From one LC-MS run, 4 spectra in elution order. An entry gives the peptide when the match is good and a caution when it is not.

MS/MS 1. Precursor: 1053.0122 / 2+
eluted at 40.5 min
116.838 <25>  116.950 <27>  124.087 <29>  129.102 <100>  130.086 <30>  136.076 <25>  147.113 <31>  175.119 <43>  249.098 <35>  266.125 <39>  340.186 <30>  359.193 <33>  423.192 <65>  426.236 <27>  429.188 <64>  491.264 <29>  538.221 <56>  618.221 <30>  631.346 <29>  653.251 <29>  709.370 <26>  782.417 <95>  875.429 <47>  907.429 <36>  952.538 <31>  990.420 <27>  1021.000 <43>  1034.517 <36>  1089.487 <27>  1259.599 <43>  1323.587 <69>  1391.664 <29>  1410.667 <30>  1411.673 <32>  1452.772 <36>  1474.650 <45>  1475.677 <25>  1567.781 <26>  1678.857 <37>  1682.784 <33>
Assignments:
* 147.113 = y1
* 423.192 = y3
* 538.221 = y4
* 653.251 = y5
* 1474.650 = y12
* 907.429 = y15^2
* 631.346 = b5
* 1452.772 = b12
* 1567.781 = b13
* 129.102 = y1-18
* 130.086 = y1-17
* 359.193 = y3-64
* 990.420 = y8-64
* 1410.667 = y12-64
* 875.429 = y15-64^2
* 340.186 = int PIE
* 136.076 = imm Y
* 1411.673 = y12-64 iso1
Proposed peptide: KYPIEHGIITNWDDM[+15.9949]EK (prob. 75%)

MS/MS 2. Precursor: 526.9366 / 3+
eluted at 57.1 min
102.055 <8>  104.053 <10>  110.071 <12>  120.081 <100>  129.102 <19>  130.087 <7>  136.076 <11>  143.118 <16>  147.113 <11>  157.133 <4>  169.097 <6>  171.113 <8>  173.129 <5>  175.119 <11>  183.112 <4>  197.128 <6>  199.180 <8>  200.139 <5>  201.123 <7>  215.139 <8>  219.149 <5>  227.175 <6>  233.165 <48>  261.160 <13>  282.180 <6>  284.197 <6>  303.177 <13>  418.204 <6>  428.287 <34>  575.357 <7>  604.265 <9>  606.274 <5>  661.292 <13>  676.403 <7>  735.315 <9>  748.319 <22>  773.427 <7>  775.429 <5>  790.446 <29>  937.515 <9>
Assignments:
* 175.119 = y1
* 303.177 = y3
* 418.204 = y4
* 604.265 = y6
* 661.292 = y7
* 748.319 = y8
* 171.113 = b2
* 284.197 = b3
* 143.118 = a2
* 102.055 = imm E
* 120.081 = imm F
Proposed peptide: GLLFVGSGVSGGEDGAR selected as M+1 (prob. 50%); GILFVGSGVSGGEDGAR selected as M+1 (prob. 50%)
The sequence fits with Ile and with Leu.

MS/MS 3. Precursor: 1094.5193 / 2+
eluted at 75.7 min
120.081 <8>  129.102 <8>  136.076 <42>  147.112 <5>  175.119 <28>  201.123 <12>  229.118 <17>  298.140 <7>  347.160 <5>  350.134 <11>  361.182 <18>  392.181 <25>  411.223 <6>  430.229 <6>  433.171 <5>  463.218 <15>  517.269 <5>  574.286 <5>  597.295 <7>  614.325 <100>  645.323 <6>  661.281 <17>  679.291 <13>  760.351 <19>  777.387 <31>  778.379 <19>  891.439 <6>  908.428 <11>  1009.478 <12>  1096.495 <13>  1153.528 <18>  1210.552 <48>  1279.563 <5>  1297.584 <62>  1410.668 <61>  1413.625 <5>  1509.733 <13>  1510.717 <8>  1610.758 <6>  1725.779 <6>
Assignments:
* 175.119 = y1
* 361.182 = y3
* 517.269 = y5
* 614.325 = y6
* 908.428 = y8
* 1009.478 = y9
* 1096.495 = y10
* 1153.528 = y11
* 1210.552 = y12
* 1297.584 = y13
* 1410.668 = y14
* 1509.733 = y15
* 229.118 = b2
* 392.181 = b3
* 463.218 = b4
* 679.291 = b6
* 891.439 = b8
* 597.295 = y6-17
* 1279.563 = y13-18
* 661.281 = b6-18
* 760.351 = b7-18
* 201.123 = a2
* 350.134 = int YAN[+0.9840]
* 120.081 = imm F
* 136.076 = imm Y
Proposed peptide: DLYAN[+0.9840]TVLSGGSTM[+15.9949]FPGVADR (prob. 95%)
Calculated mass: 2187.0154 Da; Cleavages seen: 15 of 20

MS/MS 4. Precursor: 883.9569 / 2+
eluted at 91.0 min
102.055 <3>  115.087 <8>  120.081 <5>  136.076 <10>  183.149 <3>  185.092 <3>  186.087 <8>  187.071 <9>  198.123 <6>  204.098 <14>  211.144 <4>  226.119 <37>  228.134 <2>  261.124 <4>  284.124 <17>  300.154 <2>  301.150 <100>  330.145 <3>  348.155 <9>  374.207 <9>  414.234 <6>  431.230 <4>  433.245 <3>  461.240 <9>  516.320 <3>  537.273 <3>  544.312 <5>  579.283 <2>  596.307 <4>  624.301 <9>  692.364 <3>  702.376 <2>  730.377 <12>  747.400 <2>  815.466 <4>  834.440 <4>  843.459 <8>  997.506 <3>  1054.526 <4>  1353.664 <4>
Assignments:
* 204.098 = y2
* 301.150 = y3
* 414.234 = y4
* 185.092 = b2
* 348.155 = b3
* 461.240 = b4
* 624.301 = b5
* 834.440 = b7
* 997.506 = b8
* 1054.526 = b9
* 1353.664 = b12
* 186.087 = y2-18
* 187.071 = y2-17
* 284.124 = y3-17
* 330.145 = b3-18
* 433.245 = a4
* 596.307 = a5
* 183.149 = int PL-28
* 198.123 = int PQ-28
* 211.144 = int PL
* 226.119 = int PQ
* 228.134 = int GLG
* 261.124 = int PY
* 300.154 = int LGE
* 374.207 = int PYI
* 431.230 = int PLYG
* 537.273 = int PYIY
* 544.312 = int PLYGL
* 102.055 = imm E
* 136.076 = imm Y
Proposed peptide: SPYIYPLYGLGELPQG (prob. 50%); SPYLYPLYGLGELPQG (prob. 50%)
The sequence fits with Ile and with Leu.

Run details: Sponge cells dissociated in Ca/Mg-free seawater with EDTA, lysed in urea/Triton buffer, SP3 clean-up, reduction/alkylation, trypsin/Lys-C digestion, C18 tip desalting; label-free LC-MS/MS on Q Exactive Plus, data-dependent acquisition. Experimental condition: organism: Halichondria panicea; material: dissociated sponge cells. Enzymatic digestion was performed using trypsin. Spectra were acquired by HCD fragmentation; the instrument was Q Exactive Plus.